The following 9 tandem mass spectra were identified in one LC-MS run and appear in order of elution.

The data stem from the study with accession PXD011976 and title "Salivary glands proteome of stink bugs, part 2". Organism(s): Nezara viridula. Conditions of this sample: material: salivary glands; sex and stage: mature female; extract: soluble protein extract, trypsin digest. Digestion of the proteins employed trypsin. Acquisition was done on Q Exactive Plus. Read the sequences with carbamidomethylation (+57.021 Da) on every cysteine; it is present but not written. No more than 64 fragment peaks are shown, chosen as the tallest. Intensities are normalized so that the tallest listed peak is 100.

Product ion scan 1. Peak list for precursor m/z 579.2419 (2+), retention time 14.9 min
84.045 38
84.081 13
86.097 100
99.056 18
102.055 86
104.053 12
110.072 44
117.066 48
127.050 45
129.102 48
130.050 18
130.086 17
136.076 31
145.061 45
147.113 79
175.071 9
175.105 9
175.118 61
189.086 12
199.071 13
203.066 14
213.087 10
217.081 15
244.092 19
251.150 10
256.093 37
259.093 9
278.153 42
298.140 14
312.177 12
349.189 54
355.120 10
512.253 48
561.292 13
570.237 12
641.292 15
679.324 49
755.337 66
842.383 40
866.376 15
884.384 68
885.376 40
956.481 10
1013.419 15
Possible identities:
#1 GSEENEYAMK | 0.99
Labelled peaks:
- y1 +K, 147.113
- y2 +M, 278.153
- y3 +A, 349.189
- y4 +Y, 512.253
- y5 +E, 641.292
- y6 +N, 755.337
- y7 +E, 884.384
- y8 +E, 1013.419
- b2 +GS, 145.061
- y1-H2O, 129.102
- y1-NH3, 130.086
- y7-H2O, 866.376
- b2-H2O, 127.050
- b3-H2O, 256.093
- a2, 117.066
- precursor-H2O 2+, 570.237
- int SE-CO, 189.086
- int SE-H2O, 199.071
- int SE, 217.081
- int EN, 244.092
- int EE, 259.093
- immonium E-H2O, 84.045
- immonium K-NH3, 84.081
- immonium E, 102.055
- immonium M, 104.053
- immonium Y, 136.076

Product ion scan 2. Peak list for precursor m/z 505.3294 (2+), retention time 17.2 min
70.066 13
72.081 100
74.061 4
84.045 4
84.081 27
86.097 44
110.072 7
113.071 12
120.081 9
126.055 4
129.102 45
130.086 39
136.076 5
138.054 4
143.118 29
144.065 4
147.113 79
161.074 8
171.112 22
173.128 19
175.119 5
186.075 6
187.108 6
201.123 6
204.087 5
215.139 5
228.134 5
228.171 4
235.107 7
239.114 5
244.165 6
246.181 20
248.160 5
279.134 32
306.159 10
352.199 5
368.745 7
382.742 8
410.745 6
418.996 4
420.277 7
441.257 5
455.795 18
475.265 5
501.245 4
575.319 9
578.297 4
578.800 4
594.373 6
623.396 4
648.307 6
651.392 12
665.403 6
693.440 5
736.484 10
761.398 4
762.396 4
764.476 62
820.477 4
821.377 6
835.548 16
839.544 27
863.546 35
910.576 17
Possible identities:
#1 VAGGRPILVK | 0.99
Labelled peaks:
- y1 +K, 147.113
- y2 +V, 246.181
- y8, 839.544
- y8 2+, 420.277
- y9 +A, 910.576
- y9 2+, 455.795
- b2 +VA, 171.112
- b3 +G, 228.134
- b5 +GR, 441.257
- b7 +PI, 651.392
- b8 +L, 764.476
- b8 2+, 382.742
- b9 +V, 863.546
- y1-H2O, 129.102
- y1-NH3, 130.086
- y2-H2O, 228.171
- a2, 143.118
- a7, 623.396
- a8, 736.484
- a9, 835.548
- immonium P, 70.066
- immonium V, 72.081
- immonium K-NH3, 84.081
- immonium L/I, 86.097

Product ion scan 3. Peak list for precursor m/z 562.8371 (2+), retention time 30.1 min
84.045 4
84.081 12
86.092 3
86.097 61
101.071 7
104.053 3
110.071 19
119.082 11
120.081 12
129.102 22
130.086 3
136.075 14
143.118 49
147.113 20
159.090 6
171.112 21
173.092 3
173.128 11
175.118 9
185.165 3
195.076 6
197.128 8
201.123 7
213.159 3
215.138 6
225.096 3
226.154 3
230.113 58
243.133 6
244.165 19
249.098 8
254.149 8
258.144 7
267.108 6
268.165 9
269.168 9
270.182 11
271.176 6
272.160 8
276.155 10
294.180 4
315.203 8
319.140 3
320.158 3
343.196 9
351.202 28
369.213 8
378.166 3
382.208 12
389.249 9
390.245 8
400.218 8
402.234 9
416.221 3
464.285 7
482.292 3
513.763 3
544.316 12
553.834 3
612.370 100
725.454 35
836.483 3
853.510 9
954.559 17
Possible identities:
#1 GITQIPISAPK | 0.99
Labelled peaks:
- y1 +K, 147.113
- y2 +P, 244.165
- y3 +A, 315.203
- y4 +S, 402.234
- y6 +PI, 612.370
- y7 +I, 725.454
- y8 +Q, 853.510
- y9 +T, 954.559
- b2 +GI, 171.112
- b3 +T, 272.160
- b4 +Q, 400.218
- y1-H2O, 129.102
- y1-NH3, 130.086
- y2-H2O, 226.154
- y8-NH3, 836.483
- b3-H2O, 254.149
- b4-H2O, 382.208
- a2, 143.118
- precursor-H2O 2+, 553.834
- int IS-CO, 173.128
- int IT-H2O, 197.128
- int IS, 201.123
- int IT, 215.138
- int TQ, 230.113
- int ITQ, 343.196
- int PISA, 369.213
- immonium Q-NH3, 84.045
- immonium K-NH3, 84.081
- immonium L/I, 86.097
- immonium Q, 101.071

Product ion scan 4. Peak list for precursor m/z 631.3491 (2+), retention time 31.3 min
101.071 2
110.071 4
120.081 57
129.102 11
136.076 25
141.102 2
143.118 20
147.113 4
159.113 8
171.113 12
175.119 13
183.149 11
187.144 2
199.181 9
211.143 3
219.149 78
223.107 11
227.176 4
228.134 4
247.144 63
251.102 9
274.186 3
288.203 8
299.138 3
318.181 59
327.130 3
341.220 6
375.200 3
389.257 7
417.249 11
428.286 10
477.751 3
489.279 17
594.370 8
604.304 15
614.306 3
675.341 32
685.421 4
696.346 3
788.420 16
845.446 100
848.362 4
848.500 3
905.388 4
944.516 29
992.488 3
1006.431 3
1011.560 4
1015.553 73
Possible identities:
#1 FVAVGLADNTVR | 0.99
Labelled peaks:
- y1 +R, 175.119
- y2 +V, 274.186
- y4 +NT, 489.279
- y5 +D, 604.304
- y6 +A, 675.341
- y7 +L, 788.420
- y8 +G, 845.446
- y9 +V, 944.516
- y10 +A, 1015.553
- b2 +FV, 247.144
- b3 +A, 318.181
- b4 +V, 417.249
- a2, 219.149
- a4, 389.257
- int VA-CO, 143.118
- int VA, 171.113
- int AVG, 228.134
- int AVGL, 341.220
- immonium F, 120.081

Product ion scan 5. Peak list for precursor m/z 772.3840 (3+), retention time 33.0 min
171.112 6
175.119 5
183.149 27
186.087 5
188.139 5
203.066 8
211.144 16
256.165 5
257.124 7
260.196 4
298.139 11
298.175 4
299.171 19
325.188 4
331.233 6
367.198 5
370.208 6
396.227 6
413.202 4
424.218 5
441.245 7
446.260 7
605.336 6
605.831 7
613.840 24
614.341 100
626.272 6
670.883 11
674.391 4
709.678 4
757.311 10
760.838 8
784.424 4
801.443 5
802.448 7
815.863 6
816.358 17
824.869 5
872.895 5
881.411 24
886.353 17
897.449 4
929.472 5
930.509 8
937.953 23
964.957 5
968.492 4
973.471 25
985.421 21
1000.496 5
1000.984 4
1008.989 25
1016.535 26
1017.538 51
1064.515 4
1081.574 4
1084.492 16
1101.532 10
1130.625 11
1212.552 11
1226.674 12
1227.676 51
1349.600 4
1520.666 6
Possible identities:
#1 LGQAALLQGNHQVVEMCYQR | 0.99
Labelled peaks:
- y1 +R, 175.119
- y4 +CYQ, 626.272
- y5 +M, 757.311
- y6 +E, 886.353
- y7 +V, 985.421
- y8 +V, 1084.492
- y9 +Q, 1212.552
- y10 +H, 1349.600
- y12 +GN, 1520.666
- y12 2+, 760.838
- y13 2+ +Q, 824.869
- y14 2+ +L, 881.411
- y15 2+ +L, 937.953
- y16 2+ +A, 973.471
- y17 2+ +A, 1008.989
- y19 2+ +GQ, 1101.532
- b2 +LG, 171.112
- b3 +Q, 299.171
- b4 +A, 370.208
- b5 +A, 441.245
- y13-H2O 2+, 815.863
- y13-NH3 2+, 816.358
- y14-NH3 2+, 872.895
- y16-NH3 2+, 964.957
- y18-NH3 2+, 1064.515
- b5-NH3, 424.218
- int AAL, 256.165
- int GQA, 257.124

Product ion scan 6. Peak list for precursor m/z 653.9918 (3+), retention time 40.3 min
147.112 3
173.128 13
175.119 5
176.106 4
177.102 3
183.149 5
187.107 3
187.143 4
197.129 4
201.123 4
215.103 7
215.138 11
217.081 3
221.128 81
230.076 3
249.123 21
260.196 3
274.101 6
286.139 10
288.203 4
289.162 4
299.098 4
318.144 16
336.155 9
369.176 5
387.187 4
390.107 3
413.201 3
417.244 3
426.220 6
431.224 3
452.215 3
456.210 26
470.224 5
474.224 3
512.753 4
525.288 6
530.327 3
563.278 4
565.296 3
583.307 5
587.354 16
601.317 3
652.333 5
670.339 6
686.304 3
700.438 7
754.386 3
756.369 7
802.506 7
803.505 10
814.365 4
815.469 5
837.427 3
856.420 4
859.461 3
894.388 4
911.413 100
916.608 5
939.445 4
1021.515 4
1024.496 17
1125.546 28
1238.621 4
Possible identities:
#1 TFSIGDTITLPCEVHNR | 0.99
Labelled peaks:
- y1 +R, 175.119
- y2 +N, 289.162
- y3 +H, 426.220
- y4 +V, 525.288
- y6 +CE, 814.365
- y7 +P, 911.413
- y7 2+, 456.210
- y8 +L, 1024.496
- y8 2+, 512.753
- y9 +T, 1125.546
- y9 2+, 563.278
- y10 +I, 1238.621
- y11 2+ +T, 670.339
- y13 2+ +GD, 756.369
- y15 2+ +SI, 856.420
- b2 +TF, 249.123
- b3 +S, 336.155
- y7-NH3, 894.388
- b3-H2O, 318.144
- b4-H2O, 431.224
- a2, 221.128
- int SI-CO, 173.128
- int TI-CO, 187.143
- int TI-H2O, 197.129
- int SI, 201.123
- int TI, 215.138
- int DT, 217.081
- int GDT, 274.101
- int IGD, 286.139
- int IGDT, 387.187

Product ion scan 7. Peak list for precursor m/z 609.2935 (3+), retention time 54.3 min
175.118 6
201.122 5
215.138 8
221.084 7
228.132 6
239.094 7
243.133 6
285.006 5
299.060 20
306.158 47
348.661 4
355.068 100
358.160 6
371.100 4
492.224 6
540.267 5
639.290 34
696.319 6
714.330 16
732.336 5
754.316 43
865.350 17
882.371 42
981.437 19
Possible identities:
#1 LEDLSSSIVQDFADMR | 0.99
Labelled peaks:
- y1 +R, 175.118
- y2 +M, 306.158
- y4 +AD, 492.224
- y5 +F, 639.290
- y6 +D, 754.316
- y7 +Q, 882.371
- y8 +V, 981.437
- b2 +LE, 243.133
- b3 +D, 358.160
- b7, 732.336
- y7-NH3, 865.350
- b5-H2O, 540.267
- b7-H2O, 714.330
- a2, 215.138
- int LS, 201.122
- int VQ, 228.132

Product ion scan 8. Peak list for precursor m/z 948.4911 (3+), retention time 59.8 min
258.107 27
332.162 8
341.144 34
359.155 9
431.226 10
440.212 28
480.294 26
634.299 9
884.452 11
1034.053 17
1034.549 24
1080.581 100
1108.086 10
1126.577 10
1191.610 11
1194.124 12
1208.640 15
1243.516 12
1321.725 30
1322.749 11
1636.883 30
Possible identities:
#1 GEATVTAFPAYVSDIIQPVFEQPVHK | 0.90
Labelled peaks:
- y4, 480.294
- y7 +FEQ, 884.452
- y9 +PV, 1080.581
- y10 +Q, 1208.640
- y11 +I, 1321.725
- y14 +SDI, 1636.883
- y18 2+, 1034.053
- b3 +GEA, 258.107
- b4 +T, 359.155
- y10-NH3, 1191.610
- b4-H2O, 341.144
- b5-H2O, 440.212
- int PAY, 332.162
- int PAYV, 431.226
- y18 2+ isotope, 1034.549

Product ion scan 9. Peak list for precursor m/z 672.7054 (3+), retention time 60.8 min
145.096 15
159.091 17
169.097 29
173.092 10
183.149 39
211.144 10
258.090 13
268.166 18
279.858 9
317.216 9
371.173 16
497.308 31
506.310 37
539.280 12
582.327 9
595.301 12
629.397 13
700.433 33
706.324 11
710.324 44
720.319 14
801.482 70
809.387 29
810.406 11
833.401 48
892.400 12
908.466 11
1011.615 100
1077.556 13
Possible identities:
#1 ATPCIYWLPLTAAQIAVK | 0.90
Labelled peaks:
- y3 +AVK, 317.216
- y6 +AQI, 629.397
- y7 +A, 700.433
- y8 +T, 801.482
- y10 +PL, 1011.615
- y10 2+, 506.310
- b2 +AT, 173.092
- b6, 706.324
- b7 +W, 892.400
- y10-H2O 2+, 497.308
- a2, 145.096
- int LP-CO, 183.149
- int LP, 211.144
- int PC, 258.090
- int PCI, 371.173
- int PLTAAQ, 582.327
- int PCIYW, 720.319
- int PCIYWL, 833.401
- immonium W, 159.091